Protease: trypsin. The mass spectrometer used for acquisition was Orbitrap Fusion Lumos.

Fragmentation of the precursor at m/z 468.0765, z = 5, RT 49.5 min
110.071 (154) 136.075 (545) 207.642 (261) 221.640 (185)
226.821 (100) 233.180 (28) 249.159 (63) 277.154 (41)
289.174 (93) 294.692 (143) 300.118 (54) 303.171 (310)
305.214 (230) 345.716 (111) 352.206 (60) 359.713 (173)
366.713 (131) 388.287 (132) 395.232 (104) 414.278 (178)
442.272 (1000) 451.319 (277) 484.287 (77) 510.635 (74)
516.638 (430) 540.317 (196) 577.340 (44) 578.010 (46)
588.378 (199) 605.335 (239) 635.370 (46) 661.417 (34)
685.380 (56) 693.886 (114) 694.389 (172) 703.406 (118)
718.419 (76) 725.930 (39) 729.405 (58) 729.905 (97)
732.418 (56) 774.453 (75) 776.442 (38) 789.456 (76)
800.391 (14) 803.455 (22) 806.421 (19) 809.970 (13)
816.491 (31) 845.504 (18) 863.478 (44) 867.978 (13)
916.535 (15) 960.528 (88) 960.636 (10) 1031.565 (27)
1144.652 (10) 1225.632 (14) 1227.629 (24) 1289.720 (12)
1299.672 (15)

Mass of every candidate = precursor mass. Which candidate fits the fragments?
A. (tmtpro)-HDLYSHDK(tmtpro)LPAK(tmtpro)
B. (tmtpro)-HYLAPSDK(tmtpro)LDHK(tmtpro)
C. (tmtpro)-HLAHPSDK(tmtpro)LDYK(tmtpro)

It's B: (tmtpro)-HYLAPSDK(tmtpro)LDHK(tmtpro). Matched b and y ion counts: 3 for A, 21 for B and 4 for C.

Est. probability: 0.99
Labelled peaks: 451.319 = y1; 588.378 = y2; 294.692 = y2 2+; 703.406 = y3; 352.206 = y3 2+; 816.491 = y4; 725.930 = y7 2+; 484.287 = y7 3+; 774.453 = y8 2+; 516.638 = y8 3+; 809.970 = y9 2+; 540.317 = y9 3+; 578.010 = y10 3+; 442.272 = b1; 221.640 = b1 2+; 605.335 = b2; 303.171 = b2 2+; 718.419 = b3; 359.713 = b3 2+; 789.456 = b4; 395.232 = b4 2+; 414.278 = a1; 577.340 = a2; 249.159 = internal-YL-CO; 277.154 = internal-YL; 300.118 = internal-PSD; 635.370 = internal-SDK(tmtpro); 661.417 = internal-DK(tmtpro)L; 732.418 = internal-PSDK(tmtpro); 776.442 = internal-DK(tmtpro)LD; 845.504 = internal-PSDK(tmtpro)L; 960.528 = internal-PSDK(tmtpro)LD; 110.071 = imm H; 136.075 = imm Y; 305.214 = cleaved tag